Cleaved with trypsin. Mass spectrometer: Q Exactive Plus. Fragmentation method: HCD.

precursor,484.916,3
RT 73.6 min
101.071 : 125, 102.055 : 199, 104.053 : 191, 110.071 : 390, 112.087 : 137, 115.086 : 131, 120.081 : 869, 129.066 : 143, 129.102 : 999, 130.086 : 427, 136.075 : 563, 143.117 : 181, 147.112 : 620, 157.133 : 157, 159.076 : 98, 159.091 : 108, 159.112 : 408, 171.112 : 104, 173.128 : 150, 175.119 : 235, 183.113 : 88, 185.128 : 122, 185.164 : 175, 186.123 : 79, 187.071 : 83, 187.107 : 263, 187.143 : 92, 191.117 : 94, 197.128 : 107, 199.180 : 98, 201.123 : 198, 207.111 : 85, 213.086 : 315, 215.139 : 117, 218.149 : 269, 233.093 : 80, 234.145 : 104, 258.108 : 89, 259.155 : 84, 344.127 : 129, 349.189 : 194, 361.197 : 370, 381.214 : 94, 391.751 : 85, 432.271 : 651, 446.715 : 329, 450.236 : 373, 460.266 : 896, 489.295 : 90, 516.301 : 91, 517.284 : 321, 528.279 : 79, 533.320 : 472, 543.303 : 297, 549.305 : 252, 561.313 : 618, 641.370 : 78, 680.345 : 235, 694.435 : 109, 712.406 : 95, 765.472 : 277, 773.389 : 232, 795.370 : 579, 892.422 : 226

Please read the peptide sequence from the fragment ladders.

In neutral form, the 3+ precursor at m/z 484.916 has a mass of 1451.726 Da.

For the y series, read from the C-terminus and start from water plus a proton (19.018):
y1 147.112: +128.094 = K
y2 218.149: +71.037 = A
y3 349.189: +131.040 = M
y4 450.236: +101.047 = T
y5 549.305: +99.069 = V
y6 680.345: +131.040 = M
y7 795.370: +115.025 = D
y8 892.422: +97.052 = P
MH+ exceeds the last y ion by 560.31, corresponding to an unread stretch

b-ion series, N-terminus onward, starting at 1.007 (a proton):
b? 361.197: +360.190 = an unread stretch
b? 460.266: +99.069 = V
b? 561.313: +101.047 = T
b? 773.389: +212.076 = a gap that may be D + P (this step gives no order)

Result: [360.190 Da]VTPDMVTMAK, incomplete where a mass is shown.

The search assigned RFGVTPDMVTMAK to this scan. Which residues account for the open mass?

The gap of 360.190 is RFG, calculated 360.191.
Calculated mass 1451.726 Da; observed 1451.726 Da.

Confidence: 99%
Fragment assignments: y1+ at 147.11 | y2+ at 218.15 | y3+ at 349.19 | y4+ at 450.24 | y5+ at 549.31 | y6+ at 680.35 | y7+ at 795.37 | y8+ at 892.42 | y8++ at 446.72 | b3+ at 361.20 | b4+ at 460.27 | b5+ at 561.31 | b7+ at 773.39 | y1-H2O+ at 129.10 | y1-NH3+ at 130.09 | y2-NH3+ at 201.12 | b5-H2O+ at 543.30 | a4+ at 432.27 | a5+ at 533.32 | int PD at 213.09 | int TM at 233.09 | int PDM at 344.13 | imm(M) at 104.05 | imm(R-NH3) at 112.09 | imm(F) at 120.08